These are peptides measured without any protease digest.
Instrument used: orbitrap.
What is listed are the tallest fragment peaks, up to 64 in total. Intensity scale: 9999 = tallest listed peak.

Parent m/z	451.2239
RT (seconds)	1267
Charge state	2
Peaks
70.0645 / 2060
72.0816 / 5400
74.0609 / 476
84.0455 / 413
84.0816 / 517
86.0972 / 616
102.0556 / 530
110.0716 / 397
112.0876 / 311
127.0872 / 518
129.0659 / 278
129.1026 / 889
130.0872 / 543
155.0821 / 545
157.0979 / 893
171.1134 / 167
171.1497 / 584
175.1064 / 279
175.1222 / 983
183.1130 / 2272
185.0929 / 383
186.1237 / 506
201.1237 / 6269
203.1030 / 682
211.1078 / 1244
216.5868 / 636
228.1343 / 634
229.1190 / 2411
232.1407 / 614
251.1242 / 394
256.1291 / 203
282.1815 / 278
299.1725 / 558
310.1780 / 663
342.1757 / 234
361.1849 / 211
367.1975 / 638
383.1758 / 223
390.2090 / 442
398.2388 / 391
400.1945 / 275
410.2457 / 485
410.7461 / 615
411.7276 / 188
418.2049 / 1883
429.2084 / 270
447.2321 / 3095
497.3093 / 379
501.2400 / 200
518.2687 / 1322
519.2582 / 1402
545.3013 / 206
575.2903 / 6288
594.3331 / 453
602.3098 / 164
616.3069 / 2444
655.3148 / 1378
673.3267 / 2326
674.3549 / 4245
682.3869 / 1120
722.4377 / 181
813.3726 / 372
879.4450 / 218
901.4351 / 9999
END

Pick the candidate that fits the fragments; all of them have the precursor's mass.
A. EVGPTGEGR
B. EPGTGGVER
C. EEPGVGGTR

A fits best.

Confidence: 0.99
Marked peaks:
901.4351	precursor
201.1237	a2
72.0816	V immonium
616.3069	y6
229.1190	b2
673.3267	y7
70.0645	P immonium
418.2049	y4
519.2582	y5
655.3148	y7-H2O
211.1078	b2-H2O
175.1222	y1
232.1407	y2
102.0556	a1
74.0609	T immonium
84.0455	E-H2O immonium
251.1242	y5-H2O(2+)
112.0876	R-NH3 immonium
400.1945	y4-H2O
361.1849	y3
256.1291	internal GPT
501.2400	y5-H2O